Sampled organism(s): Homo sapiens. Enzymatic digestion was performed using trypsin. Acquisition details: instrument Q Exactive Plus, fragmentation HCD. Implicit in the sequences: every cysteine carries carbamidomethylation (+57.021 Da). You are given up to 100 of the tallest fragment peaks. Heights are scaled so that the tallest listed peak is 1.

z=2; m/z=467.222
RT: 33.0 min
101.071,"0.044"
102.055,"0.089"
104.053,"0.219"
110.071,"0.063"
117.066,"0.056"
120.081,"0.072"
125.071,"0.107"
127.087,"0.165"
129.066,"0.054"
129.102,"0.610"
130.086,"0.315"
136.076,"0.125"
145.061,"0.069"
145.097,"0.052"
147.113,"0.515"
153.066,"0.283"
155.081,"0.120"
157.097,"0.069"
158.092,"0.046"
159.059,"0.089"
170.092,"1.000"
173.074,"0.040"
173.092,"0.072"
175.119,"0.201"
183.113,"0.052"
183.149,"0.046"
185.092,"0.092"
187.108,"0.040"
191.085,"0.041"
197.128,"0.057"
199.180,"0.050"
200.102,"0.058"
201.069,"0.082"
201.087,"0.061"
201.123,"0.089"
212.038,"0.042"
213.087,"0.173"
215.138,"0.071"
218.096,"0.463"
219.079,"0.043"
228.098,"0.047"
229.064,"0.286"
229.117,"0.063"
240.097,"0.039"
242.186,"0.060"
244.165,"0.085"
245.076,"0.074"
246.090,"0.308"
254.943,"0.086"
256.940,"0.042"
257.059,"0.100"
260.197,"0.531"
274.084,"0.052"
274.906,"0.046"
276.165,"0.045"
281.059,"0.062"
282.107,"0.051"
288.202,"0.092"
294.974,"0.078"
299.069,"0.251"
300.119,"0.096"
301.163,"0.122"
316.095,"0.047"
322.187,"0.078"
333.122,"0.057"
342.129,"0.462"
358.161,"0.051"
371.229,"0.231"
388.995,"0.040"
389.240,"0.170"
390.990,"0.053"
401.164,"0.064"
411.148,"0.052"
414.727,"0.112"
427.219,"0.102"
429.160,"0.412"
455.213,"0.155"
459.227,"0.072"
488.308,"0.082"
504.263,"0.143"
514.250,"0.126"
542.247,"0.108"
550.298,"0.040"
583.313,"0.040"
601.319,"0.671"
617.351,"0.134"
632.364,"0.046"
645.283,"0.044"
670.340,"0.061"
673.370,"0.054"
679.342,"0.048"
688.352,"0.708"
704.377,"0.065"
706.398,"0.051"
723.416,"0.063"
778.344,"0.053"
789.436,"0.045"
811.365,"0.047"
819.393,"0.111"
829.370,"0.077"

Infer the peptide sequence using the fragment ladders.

From precursor m/z 467.222 and charge 2+, the neutral mass comes to 932.429 Da.

y ions in order from the C-terminus, measured from water plus a proton (19.018):
y1 147.113: +128.095 = K
y2 260.197: +113.084 = L/I
y3 389.240: +129.043 = E
y4 504.263: +115.023 = D
y5 601.319: +97.056 = P
y6 688.352: +87.033 = S
y7 819.393: +131.041 = M
From the end of the y ladder to the whole peptide (MH+): 114.04 = N

Stepping through the b ions from the N-terminus, beginning from a proton (1.007):
b2 246.090: +245.083 = possibly M + N (order not shown)
b3 333.122: +87.032 = S

The sequence assigned to this spectrum is NMSPDEIK, and its computed mass is 932.427 Da. The mass differences alone cannot distinguish L from I.

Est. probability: 0.99
Ion assignments: 102.06 [immonium E], 104.05 [immonium M], 129.10 [y1-H2O], 130.09 [y1-NH3], 147.11 [y1], 218.10 [a2], 229.06 [b2-NH3], 242.19 [y2-H2O], 246.09 [b2], 260.20 [y2], 282.11 [int. SPD-H2O], 300.12 [int. SPD], 301.16 [y5(2+)], 316.10 [b3-NH3], 333.12 [b3], 342.13 [int. PDE], 358.16 [int. DEI], 371.23 [y3-H2O], 389.24 [y3], 429.16 [int. SPDE], 455.21 [int. PDEI], 504.26 [y4], 583.31 [y5-H2O], 601.32 [y5], 670.34 [y6-H2O], 688.35 [y6], 819.39 [y7]